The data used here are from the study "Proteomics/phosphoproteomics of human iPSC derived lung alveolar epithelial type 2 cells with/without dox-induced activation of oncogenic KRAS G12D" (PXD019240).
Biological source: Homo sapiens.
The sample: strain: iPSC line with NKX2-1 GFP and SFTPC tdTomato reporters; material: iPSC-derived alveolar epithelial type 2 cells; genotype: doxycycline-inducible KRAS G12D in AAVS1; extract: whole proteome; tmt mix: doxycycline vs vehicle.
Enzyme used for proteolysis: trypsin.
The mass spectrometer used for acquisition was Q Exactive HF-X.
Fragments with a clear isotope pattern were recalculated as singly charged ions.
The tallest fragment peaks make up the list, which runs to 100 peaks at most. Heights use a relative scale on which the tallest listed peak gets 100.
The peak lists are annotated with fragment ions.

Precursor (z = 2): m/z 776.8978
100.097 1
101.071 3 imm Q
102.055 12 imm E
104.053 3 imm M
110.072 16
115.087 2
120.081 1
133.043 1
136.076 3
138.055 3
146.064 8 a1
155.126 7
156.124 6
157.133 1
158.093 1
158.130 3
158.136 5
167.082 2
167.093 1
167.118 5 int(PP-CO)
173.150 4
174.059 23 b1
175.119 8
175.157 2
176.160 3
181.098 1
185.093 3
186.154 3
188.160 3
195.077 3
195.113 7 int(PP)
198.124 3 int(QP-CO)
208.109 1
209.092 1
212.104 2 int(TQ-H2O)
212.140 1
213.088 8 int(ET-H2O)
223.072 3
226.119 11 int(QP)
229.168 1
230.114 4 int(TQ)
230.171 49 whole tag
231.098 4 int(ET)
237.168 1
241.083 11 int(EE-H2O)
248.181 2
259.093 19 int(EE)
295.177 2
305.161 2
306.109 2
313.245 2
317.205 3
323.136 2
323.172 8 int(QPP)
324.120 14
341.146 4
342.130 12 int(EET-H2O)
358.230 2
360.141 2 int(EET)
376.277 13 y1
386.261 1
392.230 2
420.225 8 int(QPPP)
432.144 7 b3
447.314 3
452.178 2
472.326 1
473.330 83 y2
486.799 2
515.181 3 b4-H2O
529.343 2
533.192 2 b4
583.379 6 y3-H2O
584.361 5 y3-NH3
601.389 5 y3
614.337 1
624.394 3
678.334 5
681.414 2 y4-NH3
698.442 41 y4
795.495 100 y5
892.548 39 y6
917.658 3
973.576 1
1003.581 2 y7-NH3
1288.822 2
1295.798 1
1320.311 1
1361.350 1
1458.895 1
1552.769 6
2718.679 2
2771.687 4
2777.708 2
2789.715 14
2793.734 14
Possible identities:
1. (ac)-MEETQPPPQPK(tmt) | confident, 99%
Modifications: acetylation on the N-terminus and a TMT 6/10/11-plex tag on K11 | Formula: C65[13C]4H110N15[15N]O22S | Cleavages seen: 9 of 10 | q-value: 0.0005 | From protein: Protein Hook homolog 1 (HOOK1, Q9UJC3) | Organism: Homo sapiens | Precursor neutral mass: 1551.781 Da | Order not shown by the fragments: none